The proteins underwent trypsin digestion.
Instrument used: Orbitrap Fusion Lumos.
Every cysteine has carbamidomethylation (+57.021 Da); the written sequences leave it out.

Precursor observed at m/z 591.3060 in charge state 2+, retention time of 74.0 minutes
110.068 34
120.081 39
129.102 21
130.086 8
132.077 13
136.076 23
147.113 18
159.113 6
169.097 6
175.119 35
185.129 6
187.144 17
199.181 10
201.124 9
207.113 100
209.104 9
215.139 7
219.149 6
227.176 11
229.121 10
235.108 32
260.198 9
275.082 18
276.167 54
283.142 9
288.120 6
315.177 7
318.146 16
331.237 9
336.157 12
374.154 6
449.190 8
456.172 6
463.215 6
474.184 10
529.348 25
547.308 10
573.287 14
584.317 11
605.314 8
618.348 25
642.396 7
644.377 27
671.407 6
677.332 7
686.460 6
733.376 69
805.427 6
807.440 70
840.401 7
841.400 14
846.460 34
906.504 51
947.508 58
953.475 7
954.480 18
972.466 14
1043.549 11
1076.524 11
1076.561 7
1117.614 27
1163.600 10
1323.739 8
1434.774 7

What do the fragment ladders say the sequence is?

The precursor is at m/z 591.3060, its charge is 2+, and its neutral mass is 1180.597 Da.

The y series is read from the C-terminus and starts from water plus a proton (19.018):
y1 147.113: +128.095 = K
y2 260.198: +113.085 = L/I
y3 331.237: +71.039 = A
y5 547.308: +216.071 = possibly D + T, or E + S
y6 618.348: +71.040 = A
y7 733.376: +115.028 = D
y8 846.460: +113.084 = L/I
y9 947.508: +101.048 = T
From the final y ion to the whole peptide (MH+): 234.10 = possibly A + Y, or F + S, or H + P

b ladder, starting at 1.007 for a proton, read from the N-terminus:
b2 235.108: +234.101 = possibly A + Y, or F + S, or H + P
b3 336.157: +101.049 = T

Reading, N- to C-terminus: [234.101]TLDA[216.071]ALK (unresolved stretches are given as masses). L = Leu or Ile.

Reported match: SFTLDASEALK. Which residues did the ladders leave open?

The gap of 234.101 is SF, calculated 234.100.
The gap of 216.071 is SE, calculated 216.075.
The whole peptide comes to 1180.598 Da, against 1180.597 measured.

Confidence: 0.99
Fragment matches: 120.081 = imm. F | 129.102 = y1-H2O | 130.086 = y1-NH3 | 147.113 = y1 | 207.113 = a2 | 235.108 = b2 | 260.198 = y2 | 288.120 = internal ASE | 318.146 = b3-H2O | 331.237 = y3 | 336.157 = b3 | 547.308 = y5 | 618.348 = y6 | 733.376 = y7 | 846.460 = y8 | 947.508 = y9 | 1076.561 = y10-H2O